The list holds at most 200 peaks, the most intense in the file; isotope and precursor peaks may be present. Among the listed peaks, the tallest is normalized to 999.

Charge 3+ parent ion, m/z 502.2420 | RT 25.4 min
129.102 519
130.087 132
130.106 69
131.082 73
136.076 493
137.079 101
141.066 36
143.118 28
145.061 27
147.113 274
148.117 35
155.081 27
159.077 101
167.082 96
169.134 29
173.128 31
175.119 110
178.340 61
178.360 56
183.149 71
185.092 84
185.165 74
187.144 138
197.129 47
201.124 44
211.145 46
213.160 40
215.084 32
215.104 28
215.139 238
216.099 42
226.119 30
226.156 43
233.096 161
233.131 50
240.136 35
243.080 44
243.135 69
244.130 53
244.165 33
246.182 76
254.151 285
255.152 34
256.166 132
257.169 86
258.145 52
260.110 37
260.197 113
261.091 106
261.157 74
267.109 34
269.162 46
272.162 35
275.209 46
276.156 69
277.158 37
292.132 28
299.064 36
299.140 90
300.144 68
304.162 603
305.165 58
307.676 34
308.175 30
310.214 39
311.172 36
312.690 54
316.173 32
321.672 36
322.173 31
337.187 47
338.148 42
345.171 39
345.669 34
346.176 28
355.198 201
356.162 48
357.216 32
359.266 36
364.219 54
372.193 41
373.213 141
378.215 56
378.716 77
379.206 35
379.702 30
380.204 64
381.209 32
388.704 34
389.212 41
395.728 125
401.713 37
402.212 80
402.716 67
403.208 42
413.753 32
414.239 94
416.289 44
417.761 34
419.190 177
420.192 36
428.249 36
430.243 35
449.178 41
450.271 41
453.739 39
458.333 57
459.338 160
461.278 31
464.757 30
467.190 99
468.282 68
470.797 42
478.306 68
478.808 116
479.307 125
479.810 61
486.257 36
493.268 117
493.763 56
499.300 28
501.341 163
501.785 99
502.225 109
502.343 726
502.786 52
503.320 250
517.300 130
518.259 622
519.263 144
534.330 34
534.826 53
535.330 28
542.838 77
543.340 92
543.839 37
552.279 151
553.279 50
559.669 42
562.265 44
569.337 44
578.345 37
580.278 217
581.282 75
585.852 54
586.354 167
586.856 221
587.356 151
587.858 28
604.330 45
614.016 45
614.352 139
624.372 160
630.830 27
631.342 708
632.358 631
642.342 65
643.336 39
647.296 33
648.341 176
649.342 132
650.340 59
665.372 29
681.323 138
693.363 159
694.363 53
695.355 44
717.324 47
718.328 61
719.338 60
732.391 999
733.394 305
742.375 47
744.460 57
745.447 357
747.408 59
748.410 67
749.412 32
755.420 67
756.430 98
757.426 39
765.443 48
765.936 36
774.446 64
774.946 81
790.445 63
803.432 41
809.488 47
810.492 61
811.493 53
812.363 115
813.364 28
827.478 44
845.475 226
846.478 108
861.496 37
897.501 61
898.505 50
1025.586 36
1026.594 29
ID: EHAELLMEYQNK - fairly high, 90%
Mods: none
Formula: C65H101N17O22S
Error: +0.9 ppm
Intensity explained: 16%
Measured neutral mass: 1503.704 Da
Ion assignments:
m/z 147.113: y1
m/z 261.157: y2
m/z 131.082: y2^2+
m/z 389.212: y3
m/z 552.279: y4
m/z 681.323: y5
m/z 812.363: y6
m/z 267.109: b2
m/z 338.148: b3
m/z 467.190: b4
m/z 580.278: b5
m/z 693.363: b6
m/z 129.102: y1-H2O
m/z 130.087: y1-NH3
m/z 244.130: y2-NH3
m/z 372.193: y3-NH3
m/z 449.178: b4-H2O
m/z 562.265: b5-H2O
m/z 136.076: Imm-Y
m/z 130.106: y1-H2O isotope
m/z 137.079: Imm-Y isotope
m/z 148.117: y1 isotope
m/z 553.279: y4 isotope
m/z 581.282: b5 isotope
m/z 694.363: b6 isotope
m/z 813.364: y6 isotope
Probable co-eluting peptide: KNHVYLVMGAIEK, charge 3, m/z 501.28; its peaks: y2 276.156, b3 380.204, y5 517.300, b5 642.342, y6 648.341, y7 747.408, b6 755.420

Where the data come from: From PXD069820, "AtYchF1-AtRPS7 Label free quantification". The biological material was derived from Arabidopsis thaliana. Experimental condition: material: whole seedlings; time: 11 days old. The protein sample was treated with trypsin for digestion. Instrument: Orbitrap Fusion Lumos; fragmentation: HCD.